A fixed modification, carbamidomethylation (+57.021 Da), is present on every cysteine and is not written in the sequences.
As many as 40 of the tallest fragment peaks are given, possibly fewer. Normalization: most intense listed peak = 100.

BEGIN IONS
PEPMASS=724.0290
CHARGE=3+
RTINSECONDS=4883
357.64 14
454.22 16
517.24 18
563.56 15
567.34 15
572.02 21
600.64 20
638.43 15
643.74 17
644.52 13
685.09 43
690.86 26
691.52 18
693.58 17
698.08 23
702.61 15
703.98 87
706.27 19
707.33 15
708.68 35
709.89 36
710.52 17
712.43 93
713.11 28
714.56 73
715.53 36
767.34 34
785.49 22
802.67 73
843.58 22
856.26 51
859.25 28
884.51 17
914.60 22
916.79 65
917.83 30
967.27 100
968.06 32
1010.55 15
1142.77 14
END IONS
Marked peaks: {"y18²⁺": 967.27, "y15²⁺": 802.67, "y6": 714.56, "y17²⁺": 916.79, "y6 M+1": 715.53, "y14²⁺": 767.34, "y16²⁺": 859.25, "y19³⁺": 690.86, "b7": 785.49, "y8": 914.60, "y7": 843.58, "y10²⁺": 572.02, "y11²⁺": 600.64, "b8": 884.51, "y12²⁺": 643.74, "y13²⁺": 693.58, "b4": 454.22, "b5": 567.34, "b11²⁺": 563.56, "b6": 638.43, "b10-H2O": 1010.55, "y10": 1142.77}
Putative IDs: {"[Carbamyl]-GHTDIAFVSGPMAEPINRSK": 0.85, "none of these": 0.15}
Molecular formula: C93H148N28O30S | Theoretical neutral mass: 2169.0637 Da | Share of listed intensity explained: 54% | Bonds covered: 14 of 19 | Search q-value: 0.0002 | Observed mass: 2169.065 Da

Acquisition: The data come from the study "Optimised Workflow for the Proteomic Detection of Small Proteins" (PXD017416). Sample source (organism): Bacillus subtilis subsp. subtilis str. 168. Sample details: strain: 168 trp+; material: cells; extract: Lys-C digest; method: LTQ Orbitrap Elite, CID. Fragmentation used: CID. The fragment scans are low resolution (about ±0.5 m/z).